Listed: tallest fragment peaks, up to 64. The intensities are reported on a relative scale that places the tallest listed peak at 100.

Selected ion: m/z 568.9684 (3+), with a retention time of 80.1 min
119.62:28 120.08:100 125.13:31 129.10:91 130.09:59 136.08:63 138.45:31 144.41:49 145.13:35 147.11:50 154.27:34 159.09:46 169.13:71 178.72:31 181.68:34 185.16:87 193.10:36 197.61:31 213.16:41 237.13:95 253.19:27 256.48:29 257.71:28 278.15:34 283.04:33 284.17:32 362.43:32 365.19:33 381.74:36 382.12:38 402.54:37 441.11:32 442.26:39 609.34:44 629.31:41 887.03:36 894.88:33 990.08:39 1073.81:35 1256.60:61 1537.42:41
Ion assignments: y(1) = 147.11 | y(2) = 278.15 | y(3) = 365.19 | b(2) = 213.16 | y(1)-H2O = 129.10 | y(1)-NH3 = 130.09 | a(2) = 185.16 | immonium W = 159.09
Ranked matches:
- VLVHPVDGSHWLSMK [fairly confident]
Chemical formula: C78H121N21O20S
Theoretical neutral mass: 1703.8817 Da
Error: +1.0 ppm
Share of listed intensity explained: 24%
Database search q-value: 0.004
Source protein: UDP-glucuronosyltransferase (UGT1A1, A0A671XNX3)
Position in protein: 29-43
Organism: Sparus aurata

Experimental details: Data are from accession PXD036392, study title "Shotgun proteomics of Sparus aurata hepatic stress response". Source species: Sparus aurata. Sample conditions: material: liver; trial: overcrowding; time: 54 days. Digestion: trypsin. The data come from Q Exactive.